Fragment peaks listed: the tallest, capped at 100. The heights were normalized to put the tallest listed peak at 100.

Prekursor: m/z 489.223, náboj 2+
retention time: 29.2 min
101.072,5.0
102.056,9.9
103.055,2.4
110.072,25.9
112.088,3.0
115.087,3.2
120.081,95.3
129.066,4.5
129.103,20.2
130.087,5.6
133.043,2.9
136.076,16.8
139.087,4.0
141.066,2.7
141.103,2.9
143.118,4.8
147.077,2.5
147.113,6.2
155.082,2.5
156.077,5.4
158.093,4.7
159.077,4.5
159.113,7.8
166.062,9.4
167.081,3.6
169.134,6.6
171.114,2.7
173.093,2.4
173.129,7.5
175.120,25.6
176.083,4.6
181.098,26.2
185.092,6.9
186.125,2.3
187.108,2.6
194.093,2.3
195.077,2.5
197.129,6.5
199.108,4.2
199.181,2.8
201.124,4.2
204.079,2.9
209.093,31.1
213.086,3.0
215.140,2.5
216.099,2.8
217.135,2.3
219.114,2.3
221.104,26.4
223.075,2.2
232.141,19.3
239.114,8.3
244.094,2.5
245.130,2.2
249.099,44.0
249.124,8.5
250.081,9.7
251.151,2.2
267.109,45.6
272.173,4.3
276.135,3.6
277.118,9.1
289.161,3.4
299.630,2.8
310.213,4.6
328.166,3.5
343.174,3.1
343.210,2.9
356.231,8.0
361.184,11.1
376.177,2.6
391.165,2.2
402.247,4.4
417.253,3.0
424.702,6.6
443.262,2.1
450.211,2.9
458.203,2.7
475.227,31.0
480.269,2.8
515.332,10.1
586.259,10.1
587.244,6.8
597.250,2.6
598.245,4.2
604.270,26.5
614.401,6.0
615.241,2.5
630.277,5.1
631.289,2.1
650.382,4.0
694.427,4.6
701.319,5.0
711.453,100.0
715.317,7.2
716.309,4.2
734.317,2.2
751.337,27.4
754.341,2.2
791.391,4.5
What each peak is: a1 (102.056), immonium R-NH3 (112.088), immonium F (120.081), y1-NH3 (158.093), y1 (175.120), a2 (199.108), b2-H2O (209.093), y2 (232.141), y3-H2O (343.174), y3 (361.184), y6(2+) (376.177), FEN internal (391.165), y7(2+) (424.702), y4-NH3 (458.203), y4 (475.227), y5-H2O (586.259), y5-NH3 (587.244), y5 (604.270), y6-NH3 (734.317), y6 (751.337)
Proposed sequence: EPFENEGR [firm]
Mods: none; Molecular formula: C41H60N12O16; Calculated mass: 976.4250 Da; Intensity explained: 35%; Backbone bonds with an ion: 7 of 7; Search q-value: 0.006; Observed mass: 976.431 Da; Residues whose order the peaks leave open: none

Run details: Protein cleavage by trypsin. Fragment spectra were generated by HCD and measured on Q Exactive.